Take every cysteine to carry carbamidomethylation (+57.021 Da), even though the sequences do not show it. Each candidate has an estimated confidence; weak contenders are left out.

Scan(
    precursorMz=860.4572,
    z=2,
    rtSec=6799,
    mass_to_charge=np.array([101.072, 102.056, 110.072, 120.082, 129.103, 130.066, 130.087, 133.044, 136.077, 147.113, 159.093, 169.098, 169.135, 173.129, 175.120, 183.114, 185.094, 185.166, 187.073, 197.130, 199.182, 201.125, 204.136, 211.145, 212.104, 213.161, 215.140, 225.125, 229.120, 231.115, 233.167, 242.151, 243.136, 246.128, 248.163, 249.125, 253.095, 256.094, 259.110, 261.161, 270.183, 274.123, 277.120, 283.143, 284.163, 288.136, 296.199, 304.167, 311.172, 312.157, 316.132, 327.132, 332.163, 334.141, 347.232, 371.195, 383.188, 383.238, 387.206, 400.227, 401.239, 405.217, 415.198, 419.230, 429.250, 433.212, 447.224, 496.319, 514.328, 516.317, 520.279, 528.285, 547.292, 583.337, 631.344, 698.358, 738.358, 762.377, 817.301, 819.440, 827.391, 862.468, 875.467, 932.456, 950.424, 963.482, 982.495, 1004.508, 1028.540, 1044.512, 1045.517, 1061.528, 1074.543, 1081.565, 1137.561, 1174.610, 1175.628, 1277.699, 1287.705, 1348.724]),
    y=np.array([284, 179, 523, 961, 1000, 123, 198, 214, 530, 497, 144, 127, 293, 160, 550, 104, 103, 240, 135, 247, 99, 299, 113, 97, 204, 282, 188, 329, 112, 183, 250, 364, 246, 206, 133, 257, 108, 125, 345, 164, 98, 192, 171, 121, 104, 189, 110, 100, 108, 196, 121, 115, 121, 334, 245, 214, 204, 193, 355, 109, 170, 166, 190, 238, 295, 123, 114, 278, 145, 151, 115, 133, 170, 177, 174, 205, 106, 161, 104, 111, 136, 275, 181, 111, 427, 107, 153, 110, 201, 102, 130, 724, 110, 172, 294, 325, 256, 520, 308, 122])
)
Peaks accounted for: y(1)-H2O = 129.10, imm(F) = 120.08, y(10) = 1061.53, y(1) = 147.11, b(2)-H2O = 259.11, b(3) = 334.14, y(11) = 1174.61, y(12) = 1287.71, imm(Q) = 101.07, a(2) = 249.13, y(4) = 419.23, y(1)-NH3 = 130.09, b(4)-H2O = 415.20, y(8) = 875.47, a(1) = 102.06, b(2) = 277.12, a(4) = 405.22, y(7) = 762.38, y(2) = 248.16, b(5)-H2O = 528.29, y(10)-NH3 13C = 1045.52, b(4) = 433.21, b(3)-H2O = 316.13, y(5) = 520.28, y(9) = 1004.51, y(10)-NH3 = 1044.51, internal FGV = 304.17, internal GVL = 270.18
Best candidate: EFGVLLGELNQTNGTK
Certainty: secure
Modified residues: none | Theoretical neutral mass: 1718.8839 Da | Precursor mass error: +9.3 ppm | Matched intensity: 35% | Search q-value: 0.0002 | Taxon: Candida albicans | Observed mass: 1718.900 Da | Order not shown by the fragments: E1-F2, N10-Q11, N13-G14

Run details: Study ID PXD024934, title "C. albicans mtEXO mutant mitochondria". The biological material was derived from Candida albicans. Sample conditions: material: isolated mitochondria; extract: FASP trypsin digest. Digestion: trypsin. Mass spectrometer LTQ Orbitrap Elite, fragmentation HCD.